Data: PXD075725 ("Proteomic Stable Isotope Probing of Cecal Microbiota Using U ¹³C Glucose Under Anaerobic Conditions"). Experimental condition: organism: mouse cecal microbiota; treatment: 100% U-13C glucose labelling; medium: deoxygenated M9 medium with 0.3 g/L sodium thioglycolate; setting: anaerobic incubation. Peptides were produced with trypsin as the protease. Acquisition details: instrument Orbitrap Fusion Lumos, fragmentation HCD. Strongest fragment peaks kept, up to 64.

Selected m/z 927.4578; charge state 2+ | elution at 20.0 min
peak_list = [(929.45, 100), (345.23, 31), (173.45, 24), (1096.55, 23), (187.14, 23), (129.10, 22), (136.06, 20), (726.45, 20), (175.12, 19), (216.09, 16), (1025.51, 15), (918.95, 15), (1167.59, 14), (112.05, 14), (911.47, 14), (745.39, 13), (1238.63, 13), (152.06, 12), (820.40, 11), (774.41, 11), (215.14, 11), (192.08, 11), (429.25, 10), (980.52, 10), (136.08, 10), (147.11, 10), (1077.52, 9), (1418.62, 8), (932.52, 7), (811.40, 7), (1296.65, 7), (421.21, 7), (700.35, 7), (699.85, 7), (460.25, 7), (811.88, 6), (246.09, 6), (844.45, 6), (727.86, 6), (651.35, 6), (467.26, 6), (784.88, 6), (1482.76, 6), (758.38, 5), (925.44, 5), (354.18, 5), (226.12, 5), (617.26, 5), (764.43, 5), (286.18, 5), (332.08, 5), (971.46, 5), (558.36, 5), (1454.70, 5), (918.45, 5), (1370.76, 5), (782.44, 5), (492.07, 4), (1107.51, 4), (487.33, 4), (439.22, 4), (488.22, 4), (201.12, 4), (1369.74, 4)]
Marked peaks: y(1) +R at 175.12, y(3) +GI at 345.23, y(4) +D at 460.25, y(7) +SNL at 774.41, y(8) +H at 911.47, y(9) +N at 1025.51, y(10) +A at 1096.55, y(11) +A at 1167.59, y(12) +A at 1238.63, y(14) +SE at 1454.70, y(14)(2+) at 727.86, y(15)(2+) +N at 784.88, y(16)(2+) +A at 820.40, b(2) +TI at 215.14, b(3) +A at 286.18, y(16)-NH3(2+) at 811.88, b(9)-H2O at 811.40, b(10)-H2O at 925.44, a(2) at 187.14, p-H2O(2+) at 918.45, p-NH3(2+) at 918.95
Peptide: TIANSEAAANHSNLDGIR (0.99)
Mods: none | Calculated monoisotopic mass: 1852.9028 Da | Share of listed intensity explained: 36% | Bond coverage: 12 of 17 | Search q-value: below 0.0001 | Measured neutral mass: 1852.901 Da | Order not fixed by the main ion series: T1-I2, S5-E6, S12-L14, G16-I17